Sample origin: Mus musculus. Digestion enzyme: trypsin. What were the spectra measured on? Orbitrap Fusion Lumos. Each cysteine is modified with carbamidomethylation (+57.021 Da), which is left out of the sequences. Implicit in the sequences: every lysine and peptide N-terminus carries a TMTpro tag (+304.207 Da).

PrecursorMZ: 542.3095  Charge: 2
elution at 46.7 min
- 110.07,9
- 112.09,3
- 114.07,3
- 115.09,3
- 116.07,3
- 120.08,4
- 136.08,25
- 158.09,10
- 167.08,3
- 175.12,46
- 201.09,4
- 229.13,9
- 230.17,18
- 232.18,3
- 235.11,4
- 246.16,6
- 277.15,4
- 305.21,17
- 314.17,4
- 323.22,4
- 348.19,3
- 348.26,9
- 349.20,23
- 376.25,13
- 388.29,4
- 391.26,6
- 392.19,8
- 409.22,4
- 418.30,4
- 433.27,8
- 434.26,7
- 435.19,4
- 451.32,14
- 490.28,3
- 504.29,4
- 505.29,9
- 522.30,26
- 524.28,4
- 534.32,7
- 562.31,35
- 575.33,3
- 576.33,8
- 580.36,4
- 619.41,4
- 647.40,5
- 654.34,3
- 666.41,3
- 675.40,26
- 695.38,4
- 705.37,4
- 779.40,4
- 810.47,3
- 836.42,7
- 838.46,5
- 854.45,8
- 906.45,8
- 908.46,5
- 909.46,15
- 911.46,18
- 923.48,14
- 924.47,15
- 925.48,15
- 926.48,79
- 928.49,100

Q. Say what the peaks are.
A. Imm-R-17 at 112.09 | Imm-Y at 136.08 | y1-17 at 158.09 | y1 at 175.12 | y2-17 at 229.13 | y2 at 246.16 | tag ion at 305.21 | int. AEL at 314.17 | int. LYA at 348.19 | y3-17 at 392.19 | y3 at 409.22 | b2 at 433.27 | y4-18 at 504.29 | y4 at 522.30 | a3 at 534.32 | b3 at 562.31 | a4 at 647.40 | b4 at 675.40 | a5 at 810.47 | b5 at 838.46

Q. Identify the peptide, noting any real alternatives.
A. GAELYAR 0.98

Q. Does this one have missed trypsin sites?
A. Count: 0.

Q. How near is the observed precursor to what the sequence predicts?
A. Calculated m/z 542.3095 implies an error of 0.0 ppm.

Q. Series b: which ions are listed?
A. b2, b3, b4 and b5.

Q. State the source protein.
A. Synaptopodin (Synpo, Q8CC35), residues 711 to 717.